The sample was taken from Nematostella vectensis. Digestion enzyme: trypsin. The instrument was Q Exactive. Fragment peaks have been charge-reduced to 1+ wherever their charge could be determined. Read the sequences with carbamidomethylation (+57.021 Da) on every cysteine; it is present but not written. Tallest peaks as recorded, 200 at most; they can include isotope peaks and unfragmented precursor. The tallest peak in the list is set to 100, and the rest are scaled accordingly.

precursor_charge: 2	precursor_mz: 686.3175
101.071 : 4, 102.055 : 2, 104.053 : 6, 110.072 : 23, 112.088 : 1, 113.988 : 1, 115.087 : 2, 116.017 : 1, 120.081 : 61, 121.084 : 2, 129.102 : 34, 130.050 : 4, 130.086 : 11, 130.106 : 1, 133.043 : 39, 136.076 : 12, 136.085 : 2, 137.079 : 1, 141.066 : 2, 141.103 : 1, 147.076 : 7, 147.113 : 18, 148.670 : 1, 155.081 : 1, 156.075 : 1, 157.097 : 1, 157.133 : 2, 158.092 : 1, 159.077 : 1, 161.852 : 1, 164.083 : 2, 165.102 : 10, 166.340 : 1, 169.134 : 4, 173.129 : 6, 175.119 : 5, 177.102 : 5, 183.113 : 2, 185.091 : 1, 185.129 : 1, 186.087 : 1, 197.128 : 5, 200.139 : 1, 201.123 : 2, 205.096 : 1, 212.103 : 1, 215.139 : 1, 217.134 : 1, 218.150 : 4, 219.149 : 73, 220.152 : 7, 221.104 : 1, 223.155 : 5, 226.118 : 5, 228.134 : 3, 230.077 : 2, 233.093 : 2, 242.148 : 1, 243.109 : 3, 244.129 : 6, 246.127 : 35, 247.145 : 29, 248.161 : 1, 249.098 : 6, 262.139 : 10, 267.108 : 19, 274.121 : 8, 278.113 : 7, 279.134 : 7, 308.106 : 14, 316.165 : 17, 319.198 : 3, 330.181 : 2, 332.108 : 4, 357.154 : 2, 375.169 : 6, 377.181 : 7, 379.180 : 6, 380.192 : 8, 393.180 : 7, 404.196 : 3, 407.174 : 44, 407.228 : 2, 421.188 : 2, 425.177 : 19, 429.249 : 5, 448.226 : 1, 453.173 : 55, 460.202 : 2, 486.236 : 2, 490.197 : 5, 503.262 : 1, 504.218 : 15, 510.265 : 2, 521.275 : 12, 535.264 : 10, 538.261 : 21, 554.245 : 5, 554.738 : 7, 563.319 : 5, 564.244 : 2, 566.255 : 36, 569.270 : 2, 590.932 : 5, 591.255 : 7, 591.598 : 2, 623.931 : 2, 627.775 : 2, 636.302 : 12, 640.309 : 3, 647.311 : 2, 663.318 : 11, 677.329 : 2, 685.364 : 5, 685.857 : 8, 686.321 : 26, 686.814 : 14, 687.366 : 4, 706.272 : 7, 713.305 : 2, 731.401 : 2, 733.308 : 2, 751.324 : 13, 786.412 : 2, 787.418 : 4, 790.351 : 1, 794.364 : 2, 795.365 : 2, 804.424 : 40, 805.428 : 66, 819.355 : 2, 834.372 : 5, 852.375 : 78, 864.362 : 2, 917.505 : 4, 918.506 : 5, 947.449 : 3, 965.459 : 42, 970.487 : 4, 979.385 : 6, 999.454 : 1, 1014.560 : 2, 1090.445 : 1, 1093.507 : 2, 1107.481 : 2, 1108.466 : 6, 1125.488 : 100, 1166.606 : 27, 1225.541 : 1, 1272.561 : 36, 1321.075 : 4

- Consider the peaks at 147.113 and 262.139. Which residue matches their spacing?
  Here the gap is 115.026, a match for aspartate (D) with its residue mass of 115.027.

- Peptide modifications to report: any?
  None.

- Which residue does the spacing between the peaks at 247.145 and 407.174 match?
  A difference of 160.029 is observed; it matches cysteine (C) with carbamidomethylation, residue mass 160.031.

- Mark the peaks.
  147.113 y1 +K
262.139 y2 +D
393.180 y3 +M
521.275 y4 +K
636.302 y5 +D
751.324 y6 +D
852.375 y7 +T
965.459 y8 +I
1125.488 y9 +C
1272.561 y10 +F
247.145 b2 +VF
407.174 b3 +C
129.102 y1-H2O
130.086 y1-NH3
244.129 y2-H2O
375.169 y3-H2O
503.262 y4-H2O
834.372 y7-H2O
947.449 y8-H2O
1107.481 y9-H2O
1108.466 y9-NH3
554.245 y9-H2O²⁺
554.738 y9-NH3²⁺
627.775 y10-H2O²⁺
219.149 a2
379.180 a3
686.321 parent²⁺
197.128 int IT-H2O
215.139 int IT
246.127 int CI-CO
274.121 int CI
308.106 int FC
332.108 int TDD
421.188 int FCI
460.202 int TDDK
490.197 int CITD
104.053 Imm-M
120.081 Imm-F
133.043 Imm-C(cam)
121.084 Imm-F 13C
130.106 y1-H2O 13C
220.152 a2 13C

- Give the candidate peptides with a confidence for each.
  1. VFCITDDKMDK (firm)

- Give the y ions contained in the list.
  y1, y2, y3, y4, y5, y6, y7, y8, y9 and y10.

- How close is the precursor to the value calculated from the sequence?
  The theoretical m/z is 686.3178, which gives an error of -0.4 ppm.

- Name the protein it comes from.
  ZU5 domain-containing protein (NEMVEDRAFT_v1g92223, A7RSW5), residues 369 to 379 (other genes whose proteins hold it: 1).

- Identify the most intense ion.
  Assignment for m/z 1125.488: y9, i.e. the last 9 residues (CITDDKMDK), charge 1+.